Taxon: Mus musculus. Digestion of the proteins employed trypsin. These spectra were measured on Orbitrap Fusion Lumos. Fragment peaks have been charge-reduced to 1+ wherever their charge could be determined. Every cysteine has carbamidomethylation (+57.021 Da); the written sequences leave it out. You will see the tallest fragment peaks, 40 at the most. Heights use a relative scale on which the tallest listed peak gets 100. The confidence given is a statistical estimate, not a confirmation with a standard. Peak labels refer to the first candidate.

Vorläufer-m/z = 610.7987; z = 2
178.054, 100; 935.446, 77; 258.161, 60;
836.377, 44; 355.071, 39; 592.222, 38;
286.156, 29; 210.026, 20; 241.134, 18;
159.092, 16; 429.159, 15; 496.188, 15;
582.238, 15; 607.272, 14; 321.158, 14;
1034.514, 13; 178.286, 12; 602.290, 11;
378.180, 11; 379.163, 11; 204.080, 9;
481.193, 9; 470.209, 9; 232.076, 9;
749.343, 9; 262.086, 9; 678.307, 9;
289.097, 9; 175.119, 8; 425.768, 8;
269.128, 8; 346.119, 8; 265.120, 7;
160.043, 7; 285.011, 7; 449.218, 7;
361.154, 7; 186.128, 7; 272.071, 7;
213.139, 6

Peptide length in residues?
It has 10 residues.

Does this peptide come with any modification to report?
Modifications to report: none.

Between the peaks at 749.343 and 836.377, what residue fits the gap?
The step is 87.034; serine (S) has residue mass 87.032 and matches it.

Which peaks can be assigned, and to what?
159.092 [immonium W]; 258.161 [a2]; 286.156 [b2]; 470.209 [y3]; 602.290 [precursor-17^2]; 607.272 [y4]; 678.307 [y5]; 749.343 [y6]; 836.377 [y7]; 935.446 [y8]; 1034.514 [y9]

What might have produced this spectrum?
WVVSAAHCYK (99%)

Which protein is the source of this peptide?
Anionic trypsin-2 (Prss2, P07146), residues 57 to 66; the same sequence is also encoded elsewhere (other genes: 10).

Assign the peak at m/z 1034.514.
The signal at m/z 1034.514 corresponds to y9, namely the last 9 residues (VVSAAHCYK), charge 1+.

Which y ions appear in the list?
y3, y4, y5, y6, y7, y8 and y9.